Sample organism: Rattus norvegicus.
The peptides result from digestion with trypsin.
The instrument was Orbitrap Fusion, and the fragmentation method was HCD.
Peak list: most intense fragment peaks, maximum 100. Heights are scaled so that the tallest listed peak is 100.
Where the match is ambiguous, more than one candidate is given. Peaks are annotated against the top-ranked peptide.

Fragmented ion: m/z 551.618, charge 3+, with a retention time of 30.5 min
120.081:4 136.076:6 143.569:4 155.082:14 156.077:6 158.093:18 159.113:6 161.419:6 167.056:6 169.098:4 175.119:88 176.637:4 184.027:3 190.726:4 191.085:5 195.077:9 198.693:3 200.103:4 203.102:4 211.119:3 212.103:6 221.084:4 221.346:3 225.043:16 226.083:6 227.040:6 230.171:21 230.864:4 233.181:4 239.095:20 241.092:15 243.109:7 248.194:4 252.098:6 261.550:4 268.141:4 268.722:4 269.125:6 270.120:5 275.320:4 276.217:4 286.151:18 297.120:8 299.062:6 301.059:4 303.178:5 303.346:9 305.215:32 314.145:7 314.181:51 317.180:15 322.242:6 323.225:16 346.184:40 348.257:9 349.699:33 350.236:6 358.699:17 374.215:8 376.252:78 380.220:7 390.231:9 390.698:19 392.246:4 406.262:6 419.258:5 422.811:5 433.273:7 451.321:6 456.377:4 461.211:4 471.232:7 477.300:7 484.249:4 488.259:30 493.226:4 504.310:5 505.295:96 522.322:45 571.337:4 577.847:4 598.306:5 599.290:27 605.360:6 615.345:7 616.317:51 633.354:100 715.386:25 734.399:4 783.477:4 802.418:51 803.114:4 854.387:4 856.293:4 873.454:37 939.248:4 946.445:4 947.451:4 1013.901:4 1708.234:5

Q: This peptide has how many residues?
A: 12 residues in total.

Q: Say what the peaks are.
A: y1 +R 175.12, y2 +Q 303.18, y3 +A 374.22, y4 +N 488.26, y5 +Q 616.32, y6 +V 715.39, y7 +S 802.42, y8 +A 873.45, b1 +(+304.21)-A 376.25, b2 +E 505.30, b3 +Q 633.35, y1-17 158.09, y2-17 286.15, y4-17 471.23, y5-17 599.29, b3-18 615.35, a1 348.26, a2 477.30, a3 605.36, internal AQ 200.10, internal QN 243.11, internal QNA 314.15, cleaved tag 305.22

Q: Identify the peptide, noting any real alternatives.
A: (+304.21)-AEQM(+15.99)ASVQNAQR
Probability correct: 99%
Not ruled out: none close

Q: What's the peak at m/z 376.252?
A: The peak at m/z 376.252 is b1: the first residue (A), charge 1+.

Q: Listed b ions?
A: b1, b2 and b3.

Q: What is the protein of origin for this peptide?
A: Tight junction protein 2 (Tjp2, A0ABK0LFN1), residues 713 to 724 (not unique: other genes encoding it, 2).